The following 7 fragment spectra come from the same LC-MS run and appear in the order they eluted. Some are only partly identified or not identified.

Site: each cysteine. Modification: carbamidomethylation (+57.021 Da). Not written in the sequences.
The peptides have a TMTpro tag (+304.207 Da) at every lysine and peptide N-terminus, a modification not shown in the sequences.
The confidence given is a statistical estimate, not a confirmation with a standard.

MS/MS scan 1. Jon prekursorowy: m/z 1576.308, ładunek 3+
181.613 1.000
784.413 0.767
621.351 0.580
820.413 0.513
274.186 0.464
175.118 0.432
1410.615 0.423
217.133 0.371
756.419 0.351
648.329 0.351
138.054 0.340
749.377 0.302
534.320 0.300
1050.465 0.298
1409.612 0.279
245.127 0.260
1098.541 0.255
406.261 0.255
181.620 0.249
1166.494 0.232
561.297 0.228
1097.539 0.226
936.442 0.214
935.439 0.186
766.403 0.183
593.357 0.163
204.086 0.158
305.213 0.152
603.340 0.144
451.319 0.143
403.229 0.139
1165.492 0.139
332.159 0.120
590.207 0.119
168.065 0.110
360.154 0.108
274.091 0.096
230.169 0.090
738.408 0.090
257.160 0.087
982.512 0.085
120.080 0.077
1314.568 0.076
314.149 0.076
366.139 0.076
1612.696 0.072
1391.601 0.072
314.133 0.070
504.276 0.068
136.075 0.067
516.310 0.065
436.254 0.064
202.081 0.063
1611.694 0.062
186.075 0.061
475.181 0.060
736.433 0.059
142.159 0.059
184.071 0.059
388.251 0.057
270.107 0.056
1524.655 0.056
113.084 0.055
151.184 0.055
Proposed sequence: TQSYPTDWS(ph)DDESNNPFSSTDANGDSNPFDDDATSGTEVR via the M+1 peak (prob. 25%) / TQSYPTDWS(ph)DDESNNPFSSTDANGDSN(deam)PFDDDATSGTEVR (prob. 15%) / TQSYPTDWSDDESNNPFSSTDANGDS(ph)NPFDDDATSGTEVR via the M+1 peak (prob. 10%) / TQSYPTDWS(ph)DDESNNPFSSTDAN(deam)GDSNPFDDDATSGTEVR (prob. 10%) / other (prob. 40%)
Precursor neutral mass: 4725.902 Da (M+1 peak)
Assigned peaks, assuming the first:
181.613 1.000 (n/a)
784.413 0.767 (b4)
621.351 0.580 (b3)
820.413 0.513 (y8)
274.186 0.464 (y2)
175.118 0.432 (y1)
1410.615 0.423 (y13 iso1)
217.133 0.371 (int(PF-CO))
756.419 0.351 (a4)
648.329 0.351 (y6)
138.054 0.340 (n/a)
749.377 0.302 (y7)
534.320 0.300 (b2)
1050.465 0.298 (y10)
1409.612 0.279 (y13)
245.127 0.260 (int(PF))
1098.541 0.255 (b7 iso1)
406.261 0.255 (b1)
181.620 0.249 (n/a)
1166.494 0.232 (y11 iso1)
561.297 0.228 (y5)
1097.539 0.226 (b7)
936.442 0.214 (y9 iso1)
935.439 0.186 (y9)
766.403 0.183 (b4-H2O)
593.357 0.163 (a3)
204.086 0.158 (n/a)
305.213 0.152 (whole tag)
603.340 0.144 (b3-H2O)
451.319 0.143 (n/a)
403.229 0.139 (y3)
1165.492 0.139 (y11)
332.159 0.120 (int(PFS))
590.207 0.119 (int(PFDDD))
168.065 0.110 (n/a)
360.154 0.108 (int(PFD))
274.091 0.096 (n/a)
230.169 0.090 (n/a)
738.408 0.090 (n/a)
257.160 0.087 (y2-NH3)
982.512 0.085 (b6)
120.080 0.077 (immonium F)
1314.568 0.076 (n/a)
314.149 0.076 (int(PFS-H2O))
366.139 0.076 (n/a)
1612.696 0.072 (n/a)
1391.601 0.072 (y13-H2O)
314.133 0.070 (int(PTD))
504.276 0.068 (y4)
136.075 0.067 (immonium Y)
516.310 0.065 (b2-H2O)
436.254 0.064 (n/a)
202.081 0.063 (int(SN))
1611.694 0.062 (n/a)
186.075 0.061 (n/a)
475.181 0.060 (int(PFDD))
736.433 0.059 (n/a)
142.159 0.059 (n/a)
184.071 0.059 (int(SN-H2O))
388.251 0.057 (n/a)
270.107 0.056 (n/a)
1524.655 0.056 (n/a)
113.084 0.055 (n/a)
151.184 0.055 (n/a)

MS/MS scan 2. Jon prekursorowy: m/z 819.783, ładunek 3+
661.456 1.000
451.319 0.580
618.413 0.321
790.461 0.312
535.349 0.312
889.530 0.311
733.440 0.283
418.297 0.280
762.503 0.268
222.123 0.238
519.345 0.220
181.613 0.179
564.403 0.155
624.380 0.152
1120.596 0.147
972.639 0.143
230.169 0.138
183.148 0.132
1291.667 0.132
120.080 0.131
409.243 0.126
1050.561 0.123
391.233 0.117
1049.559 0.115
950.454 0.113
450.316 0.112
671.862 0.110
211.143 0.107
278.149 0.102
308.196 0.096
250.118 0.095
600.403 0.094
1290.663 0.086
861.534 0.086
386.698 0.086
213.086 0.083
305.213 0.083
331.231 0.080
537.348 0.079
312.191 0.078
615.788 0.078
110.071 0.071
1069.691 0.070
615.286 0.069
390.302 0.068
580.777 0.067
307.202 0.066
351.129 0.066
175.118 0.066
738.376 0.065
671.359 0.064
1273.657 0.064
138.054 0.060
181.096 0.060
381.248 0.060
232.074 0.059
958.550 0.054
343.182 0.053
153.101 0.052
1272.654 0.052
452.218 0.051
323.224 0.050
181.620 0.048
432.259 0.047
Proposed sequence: LTVN(deam)GVCAS(ph)TPPLTPIK (prob. 85%) / other (prob. 15%)
Modified residues: deamidation on N4 and phosphorylation on S9
Calculated mass: 2456.3247 Da
From protein: ERBB receptor feedback inhibitor 1 (ERRFI1, Q9UJM3)
Precursor neutral mass: 2456.327 Da
Order not fixed by the main ion series: S9-T10, P12-L13
Assigned peaks:
661.456 1.000 (y3)
451.319 0.580 (y1)
618.413 0.321 (b3)
790.461 0.312 (b5)
535.349 0.312 (y7^2)
889.530 0.311 (b6)
733.440 0.283 (b4)
418.297 0.280 (b1)
762.503 0.268 (y4)
222.123 0.238 (n/a)
519.345 0.220 (b2)
181.613 0.179 (n/a)
564.403 0.155 (y2)
624.380 0.152 (n/a)
1120.596 0.147 (b8)
972.639 0.143 (y6)
230.169 0.138 (n/a)
183.148 0.132 (int(PL-CO))
1291.667 0.132 (b10-H3PO4 iso1)
120.080 0.131 (n/a)
409.243 0.126 (int(TPPL))
1050.561 0.123 (b7 iso1)
391.233 0.117 (n/a)
1049.559 0.115 (b7)
950.454 0.113 (n/a)
450.316 0.112 (n/a)
671.862 0.110 (n/a)
211.143 0.107 (int(PL))
278.149 0.102 (n/a)
308.196 0.096 (int(PPL))
250.118 0.095 (n/a)
600.403 0.094 (b3-H2O)
1290.663 0.086 (b10-H3PO4)
861.534 0.086 (a6)
386.698 0.086 (n/a)
213.086 0.083 (n/a)
305.213 0.083 (whole tag)
331.231 0.080 (y3^2)
537.348 0.079 (n/a)
312.191 0.078 (int(PLT))
615.788 0.078 (n/a)
110.071 0.071 (n/a)
1069.691 0.070 (y7)
615.286 0.069 (n/a)
390.302 0.068 (a1)
580.777 0.067 (n/a)
307.202 0.066 (n/a)
351.129 0.066 (n/a)
175.118 0.066 (n/a)
738.376 0.065 (n/a)
671.359 0.064 (n/a)
1273.657 0.064 (n/a)
138.054 0.060 (n/a)
181.096 0.060 (n/a)
381.248 0.060 (n/a)
232.074 0.059 (int(CA))
958.550 0.054 (n/a)
343.182 0.053 (n/a)
153.101 0.052 (n/a)
1272.654 0.052 (n/a)
452.218 0.051 (n/a)
323.224 0.050 (n/a)
181.620 0.048 (n/a)
432.259 0.047 (n/a)

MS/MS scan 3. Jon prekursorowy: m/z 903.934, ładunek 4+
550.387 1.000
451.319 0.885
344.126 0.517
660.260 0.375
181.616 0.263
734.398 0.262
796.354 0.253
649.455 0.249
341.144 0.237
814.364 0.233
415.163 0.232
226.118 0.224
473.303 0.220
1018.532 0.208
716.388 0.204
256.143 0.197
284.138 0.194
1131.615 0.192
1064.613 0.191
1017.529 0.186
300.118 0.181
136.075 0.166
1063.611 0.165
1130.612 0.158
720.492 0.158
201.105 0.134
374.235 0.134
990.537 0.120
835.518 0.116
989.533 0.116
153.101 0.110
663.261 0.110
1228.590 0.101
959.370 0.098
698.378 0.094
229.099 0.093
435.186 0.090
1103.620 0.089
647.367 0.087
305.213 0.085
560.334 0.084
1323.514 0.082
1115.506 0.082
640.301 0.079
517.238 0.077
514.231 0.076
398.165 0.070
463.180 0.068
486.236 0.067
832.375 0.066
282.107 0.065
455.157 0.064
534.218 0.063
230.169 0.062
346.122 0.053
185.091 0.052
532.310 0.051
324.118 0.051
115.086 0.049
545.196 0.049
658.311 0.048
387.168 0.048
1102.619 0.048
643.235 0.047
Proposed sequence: S(ph)VSSSPWLPQDGFDPSDYAEPMDAVVK (prob. 90%)
Modified residues: phosphorylation on S1
Calculated mass: 3611.7028 Da
From protein: Rho GTPase-activating protein 35 (ARHGAP35, Q9NRY4)
Precursor neutral mass: 3611.707 Da
Order not fixed by the main ion series: S1-S3, P6-W7, P9-E20, P21-M22
Assigned peaks:
550.387 1.000 (y2)
451.319 0.885 (y1)
344.126 0.517 (int(PMD))
660.260 0.375 (int(PQDGFD))
181.616 0.263 (n/a)
734.398 0.262 (b5-H3PO4)
796.354 0.253 (n/a)
649.455 0.249 (y3)
341.144 0.237 (int(PQD))
814.364 0.233 (b5-H2O)
415.163 0.232 (int(PMDA))
226.118 0.224 (int(PQ))
473.303 0.220 (b2-H3PO4)
1018.532 0.208 (b7-H3PO4 iso1)
716.388 0.204 (n/a)
256.143 0.197 (int(PW-CO))
284.138 0.194 (int(PW))
1131.615 0.192 (b8-H3PO4 iso1)
1064.613 0.191 (y7 iso1)
1017.529 0.186 (b7-H3PO4)
300.118 0.181 (int(DPS))
136.075 0.166 (immonium Y)
1063.611 0.165 (y7)
1130.612 0.158 (b8-H3PO4)
720.492 0.158 (y4)
201.105 0.134 (int(PM-CO))
374.235 0.134 (n/a)
990.537 0.120 (n/a)
835.518 0.116 (y5)
989.533 0.116 (n/a)
153.101 0.110 (n/a)
663.261 0.110 (int(PSDYAE))
1228.590 0.101 (b8)
959.370 0.098 (n/a)
698.378 0.094 (n/a)
229.099 0.093 (int(PM))
435.186 0.090 (n/a)
1103.620 0.089 (n/a)
647.367 0.087 (b4-H3PO4)
305.213 0.085 (whole tag)
560.334 0.084 (b3-H3PO4)
1323.514 0.082 (n/a)
1115.506 0.082 (b7)
640.301 0.079 (b3-H2O)
517.238 0.077 (n/a)
514.231 0.076 (int(PMDAV))
398.165 0.070 (int(PQDG))
463.180 0.068 (int(PSDY))
486.236 0.067 (n/a)
832.375 0.066 (b5)
282.107 0.065 (int(DPS-H2O))
455.157 0.064 (n/a)
534.218 0.063 (int(PSDYA))
230.169 0.062 (n/a)
346.122 0.053 (n/a)
185.091 0.052 (int(SP))
532.310 0.051 (y7^2)
324.118 0.051 (n/a)
115.086 0.049 (n/a)
545.196 0.049 (n/a)
658.311 0.048 (b3)
387.168 0.048 (n/a)
1102.619 0.048 (n/a)
643.235 0.047 (n/a)

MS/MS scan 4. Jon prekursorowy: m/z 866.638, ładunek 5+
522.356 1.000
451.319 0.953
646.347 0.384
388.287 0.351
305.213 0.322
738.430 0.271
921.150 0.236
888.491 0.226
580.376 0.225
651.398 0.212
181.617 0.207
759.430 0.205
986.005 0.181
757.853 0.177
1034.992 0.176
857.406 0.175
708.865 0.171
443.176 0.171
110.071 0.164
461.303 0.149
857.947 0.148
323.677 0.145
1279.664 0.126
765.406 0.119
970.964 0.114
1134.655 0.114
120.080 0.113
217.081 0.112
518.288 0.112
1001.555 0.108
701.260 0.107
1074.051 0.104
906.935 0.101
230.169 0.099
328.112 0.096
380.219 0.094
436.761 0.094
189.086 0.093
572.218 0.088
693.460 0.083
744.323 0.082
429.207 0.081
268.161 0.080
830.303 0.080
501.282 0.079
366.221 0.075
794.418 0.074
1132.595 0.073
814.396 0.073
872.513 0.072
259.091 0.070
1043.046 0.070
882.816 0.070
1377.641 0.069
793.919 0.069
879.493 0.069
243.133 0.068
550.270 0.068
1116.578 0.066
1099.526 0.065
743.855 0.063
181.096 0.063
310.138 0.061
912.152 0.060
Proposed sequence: S(ph)GSQLLEMFHIGQQQIFKPTEDEEESEAK via the M+1 peak (prob. 75%) / SGS(ph)QLLEMFHIGQQQIFKPTEDEEESEAK via the M+1 peak (prob. 20%)
The peaks do not settle the modification site.
From protein: G-protein coupled receptor 176 (GPR176, Q14439)
Precursor neutral mass: 4328.154 Da (M+1 peak)
Assigned peaks, assuming the first:
522.356 1.000 (y2)
451.319 0.953 (y1)
646.347 0.384 (b4-H3PO4)
388.287 0.351 (n/a)
305.213 0.322 (whole tag)
738.430 0.271 (y4)
921.150 0.236 (b18^3)
888.491 0.226 (n/a)
580.376 0.225 (int(FK))
651.398 0.212 (y3)
181.617 0.207 (n/a)
759.430 0.205 (b5-H3PO4)
986.005 0.181 (b15-H3PO4^2)
757.853 0.177 (b10^2)
1034.992 0.176 (b15^2)
857.406 0.175 (b5)
708.865 0.171 (b10-H3PO4^2)
443.176 0.171 (int(PTED))
110.071 0.164 (immonium H)
461.303 0.149 (n/a)
857.947 0.148 (b13-H3PO4^2)
323.677 0.145 (n/a)
1279.664 0.126 (b9-H3PO4)
765.406 0.119 (b11-H3PO4^2)
970.964 0.114 (b14^2)
1134.655 0.114 (n/a)
120.080 0.113 (immonium F)
217.081 0.112 (int(ES))
518.288 0.112 (b3-H3PO4)
1001.555 0.108 (b7-H3PO4)
701.260 0.107 (int(PTEDEE))
1074.051 0.104 (y13^2)
906.935 0.101 (b13^2)
230.169 0.099 (n/a)
328.112 0.096 (n/a)
380.219 0.094 (n/a)
436.761 0.094 (n/a)
189.086 0.093 (int(ES-CO))
572.218 0.088 (int(PTEDE))
693.460 0.083 (int(IFK))
744.323 0.082 (b4)
429.207 0.081 (n/a)
268.161 0.080 (n/a)
830.303 0.080 (n/a)
501.282 0.079 (n/a)
366.221 0.075 (n/a)
794.418 0.074 (b12-H3PO4^2 iso1)
1132.595 0.073 (b8-H3PO4)
814.396 0.073 (b11^2)
872.513 0.072 (b6-H3PO4)
259.091 0.070 (int(EE))
1043.046 0.070 (n/a)
882.816 0.070 (n/a)
1377.641 0.069 (b9)
793.919 0.069 (b12-H3PO4^2)
879.493 0.069 (n/a)
243.133 0.068 (int(LE))
550.270 0.068 (n/a)
1116.578 0.066 (n/a)
1099.526 0.065 (b7)
743.855 0.063 (n/a)
181.096 0.063 (n/a)
310.138 0.061 (n/a)
912.152 0.060 (n/a)

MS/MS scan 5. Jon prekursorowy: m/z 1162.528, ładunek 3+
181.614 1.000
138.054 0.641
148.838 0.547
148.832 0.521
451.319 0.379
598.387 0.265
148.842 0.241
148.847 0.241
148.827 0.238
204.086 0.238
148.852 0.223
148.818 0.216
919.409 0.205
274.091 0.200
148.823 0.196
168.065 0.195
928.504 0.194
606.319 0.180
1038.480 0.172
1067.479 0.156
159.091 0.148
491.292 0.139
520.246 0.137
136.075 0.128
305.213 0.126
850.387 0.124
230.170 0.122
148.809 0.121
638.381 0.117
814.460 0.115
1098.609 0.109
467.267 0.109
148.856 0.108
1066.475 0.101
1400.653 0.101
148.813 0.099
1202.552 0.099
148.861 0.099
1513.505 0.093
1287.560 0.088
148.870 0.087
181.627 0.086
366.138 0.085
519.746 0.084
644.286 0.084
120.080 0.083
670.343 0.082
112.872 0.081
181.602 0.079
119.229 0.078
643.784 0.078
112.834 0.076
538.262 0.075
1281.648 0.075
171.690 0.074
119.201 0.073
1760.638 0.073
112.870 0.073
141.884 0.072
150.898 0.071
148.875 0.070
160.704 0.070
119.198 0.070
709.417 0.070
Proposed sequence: WDEDS(ph)FYGLWDTNDEQGLNSEFK via the M+2 peak (prob. 85%) / other (prob. 15%)
Modified residues: phosphorylation on S5
Calculated mass: 3482.5477 Da
From protein: YLP motif-containing protein 1 (YLPM1, P49750)
Precursor neutral mass: 3484.562 Da (M+2 peak)
Order not fixed by the main ion series: E3-D4, S5-Q16, G17-L18, S20-E21
Assigned peaks:
181.614 1.000 (n/a)
138.054 0.641 (n/a)
148.838 0.547 (n/a)
148.832 0.521 (n/a)
451.319 0.379 (y1)
598.387 0.265 (y2)
148.842 0.241 (n/a)
148.847 0.241 (n/a)
148.827 0.238 (n/a)
204.086 0.238 (n/a)
148.852 0.223 (n/a)
148.818 0.216 (n/a)
919.409 0.205 (b5-H3PO4)
274.091 0.200 (n/a)
148.823 0.196 (n/a)
168.065 0.195 (n/a)
928.504 0.194 (y5)
606.319 0.180 (b2)
1038.480 0.172 (n/a)
1067.479 0.156 (b6-H3PO4 iso1)
159.091 0.148 (immonium W)
491.292 0.139 (b1)
520.246 0.137 (n/a)
136.075 0.128 (immonium Y)
305.213 0.126 (whole tag)
850.387 0.124 (b4)
230.170 0.122 (n/a)
148.809 0.121 (n/a)
638.381 0.117 (n/a)
814.460 0.115 (y4)
1098.609 0.109 (y7)
467.267 0.109 (n/a)
148.856 0.108 (n/a)
1066.475 0.101 (b6-H3PO4)
1400.653 0.101 (n/a)
148.813 0.099 (n/a)
1202.552 0.099 (n/a)
148.861 0.099 (n/a)
1513.505 0.093 (n/a)
1287.560 0.088 (n/a)
148.870 0.087 (n/a)
181.627 0.086 (n/a)
366.138 0.085 (n/a)
519.746 0.084 (n/a)
644.286 0.084 (n/a)
120.080 0.083 (immonium F)
670.343 0.082 (n/a)
112.872 0.081 (n/a)
181.602 0.079 (n/a)
119.229 0.078 (n/a)
643.784 0.078 (n/a)
112.834 0.076 (n/a)
538.262 0.075 (n/a)
1281.648 0.075 (n/a)
171.690 0.074 (n/a)
119.201 0.073 (n/a)
1760.638 0.073 (n/a)
112.870 0.073 (n/a)
141.884 0.072 (n/a)
150.898 0.071 (n/a)
148.875 0.070 (n/a)
160.704 0.070 (n/a)
119.198 0.070 (n/a)
709.417 0.070 (y3-H2O)

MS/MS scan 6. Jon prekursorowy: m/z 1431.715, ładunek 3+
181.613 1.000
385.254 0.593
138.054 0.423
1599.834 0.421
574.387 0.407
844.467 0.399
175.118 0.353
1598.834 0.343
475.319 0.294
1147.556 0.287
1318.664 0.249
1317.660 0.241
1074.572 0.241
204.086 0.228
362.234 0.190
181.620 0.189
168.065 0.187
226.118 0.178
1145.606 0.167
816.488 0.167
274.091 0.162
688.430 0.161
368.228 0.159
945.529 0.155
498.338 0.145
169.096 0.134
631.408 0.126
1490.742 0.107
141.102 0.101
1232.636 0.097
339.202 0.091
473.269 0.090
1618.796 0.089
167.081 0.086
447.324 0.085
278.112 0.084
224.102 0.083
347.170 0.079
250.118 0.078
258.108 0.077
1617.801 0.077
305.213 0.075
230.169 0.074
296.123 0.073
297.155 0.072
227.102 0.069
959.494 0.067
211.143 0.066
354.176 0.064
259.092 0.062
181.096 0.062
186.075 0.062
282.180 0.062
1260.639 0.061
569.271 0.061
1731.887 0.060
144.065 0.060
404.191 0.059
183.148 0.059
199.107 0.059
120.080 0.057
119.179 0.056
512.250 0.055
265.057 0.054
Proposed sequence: GLVGGQEEASQEAGLPAGAGPS(ph)PTFPALGIGMDSCVIPLR via the M+2 peak (prob. 80%) / GLVGGQEEASQEAGLPAGAGPSPT(ph)FPALGIGMDSCVIPLR via the M+2 peak (prob. 15%)
The peaks do not settle the modification site.
From protein: Selenide, water dikinase 2 (SEPHS2, Q99611)
Precursor neutral mass: 4292.123 Da (M+2 peak)
Assigned peaks, assuming the first:
181.613 1.000 (n/a)
385.254 0.593 (y3)
138.054 0.423 (n/a)
1599.834 0.421 (y15 iso1)
574.387 0.407 (b3)
844.467 0.399 (y7)
175.118 0.353 (y1)
1598.834 0.343 (y15)
475.319 0.294 (b2)
1147.556 0.287 (y10)
1318.664 0.249 (y12 iso1)
1317.660 0.241 (y12)
1074.572 0.241 (b8)
204.086 0.228 (n/a)
362.234 0.190 (b1)
181.620 0.189 (n/a)
168.065 0.187 (n/a)
226.118 0.178 (int(PAG))
1145.606 0.167 (b9)
816.488 0.167 (b6)
274.091 0.162 (n/a)
688.430 0.161 (b5)
368.228 0.159 (y3-NH3)
945.529 0.155 (b7)
498.338 0.145 (y4)
169.096 0.134 (int(PA))
631.408 0.126 (b4)
1490.742 0.107 (n/a)
141.102 0.101 (int(PA-CO))
1232.636 0.097 (b10)
339.202 0.091 (int(AGLP))
473.269 0.090 (n/a)
1618.796 0.089 (b14 iso1)
167.081 0.086 (n/a)
447.324 0.085 (a2)
278.112 0.084 (n/a)
224.102 0.083 (n/a)
347.170 0.079 (n/a)
250.118 0.078 (n/a)
258.108 0.077 (int(QE))
1617.801 0.077 (b14)
305.213 0.075 (whole tag)
230.169 0.074 (n/a)
296.123 0.073 (n/a)
297.155 0.072 (int(PAGA))
227.102 0.069 (n/a)
959.494 0.067 (y8)
211.143 0.066 (int(LP))
354.176 0.064 (int(PAGAG))
259.092 0.062 (int(EE))
181.096 0.062 (int(PT-H2O))
186.075 0.062 (n/a)
282.180 0.062 (int(LPA))
1260.639 0.061 (y11)
569.271 0.061 (n/a)
1731.887 0.060 (n/a)
144.065 0.060 (n/a)
404.191 0.059 (n/a)
183.148 0.059 (int(LP-CO))
199.107 0.059 (int(PT))
120.080 0.057 (immonium F)
119.179 0.056 (n/a)
512.250 0.055 (n/a)
265.057 0.054 (int(PS(ph)))

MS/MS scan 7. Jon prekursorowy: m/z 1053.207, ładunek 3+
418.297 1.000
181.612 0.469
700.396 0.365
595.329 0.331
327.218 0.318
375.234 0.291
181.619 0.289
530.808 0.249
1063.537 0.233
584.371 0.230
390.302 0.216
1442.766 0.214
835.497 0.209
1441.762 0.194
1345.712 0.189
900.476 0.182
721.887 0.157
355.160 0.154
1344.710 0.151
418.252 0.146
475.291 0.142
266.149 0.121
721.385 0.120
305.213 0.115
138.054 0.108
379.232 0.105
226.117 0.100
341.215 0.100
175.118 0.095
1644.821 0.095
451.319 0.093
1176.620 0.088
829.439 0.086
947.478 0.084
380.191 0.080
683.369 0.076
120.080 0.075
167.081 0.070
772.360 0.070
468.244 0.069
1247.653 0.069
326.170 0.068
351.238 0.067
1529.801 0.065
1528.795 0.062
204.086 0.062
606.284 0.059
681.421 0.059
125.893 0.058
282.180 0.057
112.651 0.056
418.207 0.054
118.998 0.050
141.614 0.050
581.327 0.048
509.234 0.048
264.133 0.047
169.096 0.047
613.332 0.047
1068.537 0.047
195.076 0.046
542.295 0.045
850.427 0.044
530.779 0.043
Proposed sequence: LPS(ph)PPGPQELLDSPPALYAEPLDSLR via the M+1 peak (prob. 75%) / LPS(ph)PPGPQ(deam)ELLDSPPALYAEPLDSLR (prob. 10%)
Deamidation and a 13C precursor both add about 1 Da.
From protein: Docking protein 1 (DOK1, Q99704)
Precursor neutral mass: 3156.599 Da (M+1 peak)
Assigned peaks, assuming the first:
418.297 1.000 (b1)
181.612 0.469 (n/a)
700.396 0.365 (y6)
595.329 0.331 (n/a)
327.218 0.318 (n/a)
375.234 0.291 (y3)
181.619 0.289 (n/a)
530.808 0.249 (n/a)
1063.537 0.233 (y9)
584.371 0.230 (b3-H3PO4)
390.302 0.216 (a1)
1442.766 0.214 (y13 iso1)
835.497 0.209 (b6-H3PO4)
1441.762 0.194 (y13)
1345.712 0.189 (y12 iso1)
900.476 0.182 (y8)
721.887 0.157 (y13^2 iso1)
355.160 0.154 (int(PQE))
1344.710 0.151 (y12)
418.252 0.146 (n/a)
475.291 0.142 (n/a)
266.149 0.121 (int(PPA))
721.385 0.120 (y13^2)
305.213 0.115 (whole tag)
138.054 0.108 (n/a)
379.232 0.105 (int(PPAL))
226.117 0.100 (int(PQ))
341.215 0.100 (n/a)
175.118 0.095 (y1)
1644.821 0.095 (n/a)
451.319 0.093 (n/a)
1176.620 0.088 (y10)
829.439 0.086 (y7)
947.478 0.084 (n/a)
380.191 0.080 (int(PGPQ))
683.369 0.076 (y6-NH3)
120.080 0.075 (n/a)
167.081 0.070 (n/a)
772.360 0.070 (n/a)
468.244 0.069 (int(PQEL))
1247.653 0.069 (y11)
326.170 0.068 (int(PLD))
351.238 0.067 (n/a)
1529.801 0.065 (y14 iso1)
1528.795 0.062 (y14)
204.086 0.062 (n/a)
606.284 0.059 (int(PPGPQE))
681.421 0.059 (b4-H3PO4)
125.893 0.058 (n/a)
282.180 0.057 (int(PAL))
112.651 0.056 (n/a)
418.207 0.054 (n/a)
118.998 0.050 (n/a)
141.614 0.050 (n/a)
581.327 0.048 (int(PQELL))
509.234 0.048 (int(PGPQE))
264.133 0.047 (n/a)
169.096 0.047 (int(PA))
613.332 0.047 (int(PPALYA))
1068.537 0.047 (n/a)
195.076 0.046 (n/a)
542.295 0.045 (int(PPALY))
850.427 0.044 (n/a)
530.779 0.043 (n/a)

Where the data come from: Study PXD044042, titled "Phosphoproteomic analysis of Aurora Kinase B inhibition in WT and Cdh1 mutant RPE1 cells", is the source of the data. The sample was taken from Homo sapiens. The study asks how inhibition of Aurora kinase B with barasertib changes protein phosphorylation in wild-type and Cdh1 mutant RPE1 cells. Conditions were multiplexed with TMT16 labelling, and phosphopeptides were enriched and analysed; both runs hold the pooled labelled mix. The sample: strain: RPE1; material: cells; tmt mix: wild type and Cdh1 mutant, barasertib and untreated. For digestion, trypsin was used. For these measurements the instrument was Orbitrap Eclipse and fragmentation was done by HCD.